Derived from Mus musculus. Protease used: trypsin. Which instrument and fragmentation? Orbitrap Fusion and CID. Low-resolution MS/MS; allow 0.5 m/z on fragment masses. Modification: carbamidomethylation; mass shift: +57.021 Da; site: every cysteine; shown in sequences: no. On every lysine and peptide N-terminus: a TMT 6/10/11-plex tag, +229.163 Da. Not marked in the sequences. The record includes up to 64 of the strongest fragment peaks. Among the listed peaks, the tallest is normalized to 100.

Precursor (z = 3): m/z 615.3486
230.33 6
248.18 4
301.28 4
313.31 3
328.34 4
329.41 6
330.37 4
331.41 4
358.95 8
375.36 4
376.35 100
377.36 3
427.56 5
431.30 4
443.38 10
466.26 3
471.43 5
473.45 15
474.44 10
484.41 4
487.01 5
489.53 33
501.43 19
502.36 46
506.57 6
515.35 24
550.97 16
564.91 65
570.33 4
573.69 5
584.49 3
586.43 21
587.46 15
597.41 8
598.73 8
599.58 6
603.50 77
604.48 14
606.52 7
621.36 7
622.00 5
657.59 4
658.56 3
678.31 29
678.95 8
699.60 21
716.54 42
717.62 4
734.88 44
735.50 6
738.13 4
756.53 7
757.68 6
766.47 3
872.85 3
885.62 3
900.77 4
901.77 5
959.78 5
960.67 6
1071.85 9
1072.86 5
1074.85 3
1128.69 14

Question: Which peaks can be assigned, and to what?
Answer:
376.35 y1
489.53 y2
603.50 y3
716.54 y4
358.95 y4 2+
959.78 y7
756.53 b4
885.62 b5
443.38 b5 2+
487.01 b6 2+
515.35 b7 2+
1128.69 b8
564.91 b8 2+
621.36 b9 2+
678.31 b10 2+
734.88 b11 2+
586.43 y3-NH3
699.60 y4-NH3
377.36 y1 isotope
604.48 y3 isotope
717.62 y4 isotope

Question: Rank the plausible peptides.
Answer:
1) HEM[Oxidation]IESGVINLK - 99%

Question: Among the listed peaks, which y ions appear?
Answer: y1, y2, y3, y4 and y7.

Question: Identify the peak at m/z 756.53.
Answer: That peak, m/z 756.53, is b4: the first 4 residues (HEMI), charge 1+.

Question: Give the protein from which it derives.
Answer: ATP synthase F(1) complex catalytic subunit beta, mitochondrial (Atp5f1b, P56480), residues 248 to 259.